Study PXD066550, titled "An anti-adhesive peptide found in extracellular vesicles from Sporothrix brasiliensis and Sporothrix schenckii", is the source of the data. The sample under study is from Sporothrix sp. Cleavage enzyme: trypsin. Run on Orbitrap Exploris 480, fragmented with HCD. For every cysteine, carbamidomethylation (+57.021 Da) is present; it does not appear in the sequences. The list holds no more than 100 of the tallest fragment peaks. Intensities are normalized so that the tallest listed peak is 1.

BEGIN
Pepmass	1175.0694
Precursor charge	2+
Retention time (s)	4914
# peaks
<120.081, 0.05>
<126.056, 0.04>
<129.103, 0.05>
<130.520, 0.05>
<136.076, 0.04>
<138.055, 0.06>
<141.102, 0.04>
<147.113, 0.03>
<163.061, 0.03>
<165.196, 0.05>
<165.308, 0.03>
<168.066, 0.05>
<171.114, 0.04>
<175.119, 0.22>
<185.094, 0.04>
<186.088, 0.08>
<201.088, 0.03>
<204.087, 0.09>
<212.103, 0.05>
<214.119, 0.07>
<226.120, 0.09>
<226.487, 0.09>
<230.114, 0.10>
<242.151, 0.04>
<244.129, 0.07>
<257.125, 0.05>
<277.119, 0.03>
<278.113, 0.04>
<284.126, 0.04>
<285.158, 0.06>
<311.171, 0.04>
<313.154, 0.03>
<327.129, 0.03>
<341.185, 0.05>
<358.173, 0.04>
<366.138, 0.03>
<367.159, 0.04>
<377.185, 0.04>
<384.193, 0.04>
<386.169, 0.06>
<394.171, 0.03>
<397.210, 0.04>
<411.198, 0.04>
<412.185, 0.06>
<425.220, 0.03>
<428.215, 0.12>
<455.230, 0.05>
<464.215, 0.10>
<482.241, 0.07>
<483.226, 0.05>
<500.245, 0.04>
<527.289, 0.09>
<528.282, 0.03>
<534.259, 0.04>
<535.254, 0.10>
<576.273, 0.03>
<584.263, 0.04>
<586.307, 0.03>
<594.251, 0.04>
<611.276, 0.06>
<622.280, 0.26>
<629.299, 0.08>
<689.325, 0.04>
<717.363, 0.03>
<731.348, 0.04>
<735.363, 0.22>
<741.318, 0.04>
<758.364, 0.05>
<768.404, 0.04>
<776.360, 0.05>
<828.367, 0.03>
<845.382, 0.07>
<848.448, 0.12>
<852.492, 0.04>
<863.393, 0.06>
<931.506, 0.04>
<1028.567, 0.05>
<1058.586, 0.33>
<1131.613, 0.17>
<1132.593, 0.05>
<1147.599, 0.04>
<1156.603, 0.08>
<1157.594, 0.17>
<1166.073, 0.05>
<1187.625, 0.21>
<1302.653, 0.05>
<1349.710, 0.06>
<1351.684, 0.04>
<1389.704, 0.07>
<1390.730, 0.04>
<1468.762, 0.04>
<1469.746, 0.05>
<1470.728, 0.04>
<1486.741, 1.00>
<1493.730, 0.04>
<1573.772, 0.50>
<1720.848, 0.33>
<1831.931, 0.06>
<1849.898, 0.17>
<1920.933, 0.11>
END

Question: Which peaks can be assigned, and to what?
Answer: y1 (175.119); y3 (377.185); y4 (464.215); y5 (535.254); y6 (622.280); y7 (735.363); y8 (848.448); y10 (1058.586); y11 (1187.625); y12 (1302.653); y13 (1389.704); y14 (1486.741); y15 (1573.772); y16 (1720.848); y17 (1849.898); y18 (1920.933); b3 (244.129); b4 (358.173); b6 (500.245); b7 (629.299); b8 (776.360); b9 (863.393); y7-H2O (717.363); b3-H2O (226.120); b5-H2O (411.198); b5-NH3 (412.185); b6-H2O (482.241); b6-NH3 (483.226); b7-H2O (611.276); b9-H2O (845.382); parent-H2O++ (1166.073); int SP (185.094); int NA (186.088); int AE (201.088); int VN (214.119); int NAA (257.125); int EF (277.119); int VNA (285.158); int NAAE (386.169); imm(F) (120.081)

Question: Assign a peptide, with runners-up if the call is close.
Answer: GSVNAAEFSPSDEPIILSASSDR, secure, 99%

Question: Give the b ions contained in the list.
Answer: b3, b4, b6, b7, b8 and b9.

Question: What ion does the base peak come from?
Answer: For m/z 1486.741, the assignment is y14: the last 14 residues (PSDEPIILSASSDR), charge 1+.

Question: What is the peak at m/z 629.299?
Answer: Identity of m/z 629.299: b7 - the first 7 residues (GSVNAAE), charge 1+.

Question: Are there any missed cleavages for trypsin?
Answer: No missed cleavages.